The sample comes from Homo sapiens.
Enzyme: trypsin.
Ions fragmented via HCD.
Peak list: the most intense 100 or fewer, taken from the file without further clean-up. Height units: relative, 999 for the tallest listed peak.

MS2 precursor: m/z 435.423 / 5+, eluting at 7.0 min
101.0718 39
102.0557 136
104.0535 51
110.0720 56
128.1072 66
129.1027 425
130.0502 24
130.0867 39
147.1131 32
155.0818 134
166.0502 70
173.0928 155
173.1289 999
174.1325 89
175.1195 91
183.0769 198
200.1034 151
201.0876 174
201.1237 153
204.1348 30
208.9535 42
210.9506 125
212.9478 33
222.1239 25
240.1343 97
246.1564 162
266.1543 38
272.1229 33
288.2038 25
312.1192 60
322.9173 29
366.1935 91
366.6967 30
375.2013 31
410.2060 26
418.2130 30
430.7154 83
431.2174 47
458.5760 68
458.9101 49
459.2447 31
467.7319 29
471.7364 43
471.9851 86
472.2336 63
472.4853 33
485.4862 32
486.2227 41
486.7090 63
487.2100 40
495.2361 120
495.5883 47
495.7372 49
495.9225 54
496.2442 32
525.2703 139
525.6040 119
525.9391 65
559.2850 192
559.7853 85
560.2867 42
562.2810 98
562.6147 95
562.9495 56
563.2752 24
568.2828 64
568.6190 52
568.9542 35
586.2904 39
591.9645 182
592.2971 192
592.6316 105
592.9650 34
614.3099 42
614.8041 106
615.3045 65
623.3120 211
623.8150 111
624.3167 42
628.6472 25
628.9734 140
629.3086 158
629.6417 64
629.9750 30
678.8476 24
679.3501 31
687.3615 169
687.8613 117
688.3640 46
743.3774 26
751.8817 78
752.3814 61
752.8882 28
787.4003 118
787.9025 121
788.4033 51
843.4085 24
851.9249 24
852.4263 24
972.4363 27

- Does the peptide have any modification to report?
  No, nothing to report.

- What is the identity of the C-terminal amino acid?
  Arginine, R.

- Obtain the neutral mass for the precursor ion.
  The value is 2172.079 Da, the product of (m/z − 1.00728) and 5.

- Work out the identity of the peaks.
  y1+ +R 175.1195
y2+ +A 246.1564
y3+ +E 375.2013
y4++ +R 266.1543
y6++ +AE 366.1935
y7++ +E 430.7154
y8++ +E 495.2361
y9++ +K 559.2850
y10++ +Q 623.3120
y11++ +K 687.3615
y11+++ 458.5760
y12++ +E 751.8817
y13++ +A 787.4003
y13+++ 525.2703
y14++ +E 851.9249
y14+++ 568.2828
y15+++ +A 591.9645
b2+ +SL 201.1237
y8-NH3+ 972.4363
y10-H2O++ 614.3099
y10-NH3++ 614.8041
y11-NH3++ 678.8476
a2+ 173.1289
AE-CO internal 173.0928
AE-H2O internal 183.0769
AQ internal 200.1034
AE internal 201.0876
AEA internal 272.1229
Imm-Q 101.0718
Imm-E 102.0557
a2+ iso1 174.1325
y6++ iso1 366.6967
y7++ iso1 431.2174
y11+++ iso1 458.9101
y11+++ iso2 459.2447
y8++ iso1 495.7372
y13+++ iso1 525.6040
y13+++ iso2 525.9391
y9++ iso1 559.7853
y9++ iso2 560.2867
y14+++ iso1 568.6190
y14+++ iso2 568.9542
y15+++ iso1 592.2971
y15+++ iso2 592.6316
y15+++ iso3 592.9650
y10-NH3++ iso1 615.3045
y10++ iso1 623.8150
y10++ iso2 624.3167
y11-NH3++ iso1 679.3501
y11++ iso1 687.8613
y11++ iso2 688.3640
y12++ iso1 752.3814
y12++ iso2 752.8882
y13++ iso1 787.9025
y13++ iso2 788.4033
y14++ iso1 852.4263

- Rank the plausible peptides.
  SLAQAEAEKQKEEAEREAR, probability 99%

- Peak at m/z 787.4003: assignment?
  The signal at m/z 787.4003 corresponds to y13++, namely the last 13 residues (AEKQKEEAEREAR), charge 2+.

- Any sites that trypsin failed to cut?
  The number of missed sites is 3: after K9, K11 and R16.